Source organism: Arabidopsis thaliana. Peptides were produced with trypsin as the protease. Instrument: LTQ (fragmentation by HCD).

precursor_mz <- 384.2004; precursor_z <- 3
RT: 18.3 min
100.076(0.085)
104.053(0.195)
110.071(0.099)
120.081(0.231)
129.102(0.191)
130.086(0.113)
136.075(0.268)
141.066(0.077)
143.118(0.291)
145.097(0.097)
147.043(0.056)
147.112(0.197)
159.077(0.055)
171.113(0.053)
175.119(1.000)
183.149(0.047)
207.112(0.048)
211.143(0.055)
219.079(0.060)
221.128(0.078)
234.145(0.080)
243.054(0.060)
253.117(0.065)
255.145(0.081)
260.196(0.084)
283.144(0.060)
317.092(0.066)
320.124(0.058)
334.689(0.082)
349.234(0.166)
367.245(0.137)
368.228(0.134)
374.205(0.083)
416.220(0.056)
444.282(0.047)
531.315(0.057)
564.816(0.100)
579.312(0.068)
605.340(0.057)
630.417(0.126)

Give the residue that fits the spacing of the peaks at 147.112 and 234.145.
Difference 87.033, in line with serine (S) (residue mass 87.032).

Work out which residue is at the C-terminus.
Lysine [K].

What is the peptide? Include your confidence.
ATFYHSPISK
Est. probability: 0.99

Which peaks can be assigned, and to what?
147.112 [y1+], 234.145 [y2+], 444.282 [y4+], 531.315 [y5+], 334.689 [y6++], 416.220 [y7++], 129.102 [y1-H2O+], 130.086 [y1-NH3+], 145.097 [a2+], 110.071 [imm H], 120.081 [imm F], 136.075 [imm Y]

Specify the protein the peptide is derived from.
Thioesterase domain-containing protein (AXX17_At3g55470, A0A178VDN1), residues 178 to 187; the same sequence is also encoded elsewhere (other genes: 1).

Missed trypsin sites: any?
None present.

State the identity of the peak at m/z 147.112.
Ion: y1+. m/z: 147.112. Corresponds to the last residue (K), charge 1+.